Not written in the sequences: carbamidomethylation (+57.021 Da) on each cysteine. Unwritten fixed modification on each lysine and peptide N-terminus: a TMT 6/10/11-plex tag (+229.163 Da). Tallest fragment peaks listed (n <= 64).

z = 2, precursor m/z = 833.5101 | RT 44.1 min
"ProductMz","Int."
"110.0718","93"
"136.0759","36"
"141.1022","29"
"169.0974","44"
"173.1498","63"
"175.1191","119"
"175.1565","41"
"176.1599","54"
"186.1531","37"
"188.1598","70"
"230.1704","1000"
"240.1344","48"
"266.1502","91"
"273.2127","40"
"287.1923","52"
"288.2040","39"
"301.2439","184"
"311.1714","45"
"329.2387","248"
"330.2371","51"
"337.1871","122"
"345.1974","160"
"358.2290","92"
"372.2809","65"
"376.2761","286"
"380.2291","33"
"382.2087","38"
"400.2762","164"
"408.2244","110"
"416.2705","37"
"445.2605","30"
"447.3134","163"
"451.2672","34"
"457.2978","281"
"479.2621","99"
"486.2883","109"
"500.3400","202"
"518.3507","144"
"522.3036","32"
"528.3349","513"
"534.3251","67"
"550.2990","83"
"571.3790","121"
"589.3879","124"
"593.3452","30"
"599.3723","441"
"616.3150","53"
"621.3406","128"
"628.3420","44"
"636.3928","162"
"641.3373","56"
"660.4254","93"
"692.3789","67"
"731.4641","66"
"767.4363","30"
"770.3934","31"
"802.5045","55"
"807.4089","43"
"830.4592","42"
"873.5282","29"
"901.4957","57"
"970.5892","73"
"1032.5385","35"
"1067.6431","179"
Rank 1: VAGAAPPAAAAAAAK
Estimated confidence: 99%
Mods: only the fixed ones
Formula: C69[13C]8H130N18[15N]2O20
Calculated monoisotopic mass: 1664.9979 Da
Mass error: +4.6 ppm
Intensity explained: 71%
Bond coverage: 14 of 14
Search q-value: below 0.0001
Neutral mass: 1665.006 Da
Order not fixed by the main ion series: none
Assignments:
230.1704  cleaved tag
528.3349  b4
599.3723  b5
376.2761  y1
457.2978  b3
329.2387  b1
500.3400  y3-H2O
301.2439  a1
1067.6431  y10
400.2762  b2
447.3134  y2
518.3507  y3
589.3879  y4
337.1871  internal-AAPP
571.3790  y4-H2O
408.2244  internal-PPAAA
479.2621  internal-PPAAAA
660.4254  y5
266.1502  internal-APP
970.5892  y9
534.3251  y10++
731.4641  y6
372.2809  a2
802.5045  y7
240.1344  internal-AAP
311.1714  internal-PAAA
169.0974  internal-AP
382.2087  internal-PAAAA
141.1022  internal-AP-CO
873.5282  y8
Probable second peptide in the scan: QQIGSSAMPYK, 2+, precursor 834.47. Ions: b2 486.2883, y3 636.3928, y4 767.4363, b6 830.4592, b7 901.4957, b8 1032.5385

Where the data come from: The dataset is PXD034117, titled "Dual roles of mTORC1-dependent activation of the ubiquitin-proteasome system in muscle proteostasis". The specimen is from Mus musculus. Proteomics of mouse muscle with chronic mTORC1 stimulation through muscle-specific Tsc1 deletion, with or without PKB/Akt stimulation, compared with controls. The study tests how mTORC1 drives ubiquitin-proteasome system stimulation and muscle atrophy. Sample details: material: skeletal muscle. Proteins were subjected to digestion with trypsin. The mass spectrometer was Q Exactive HF.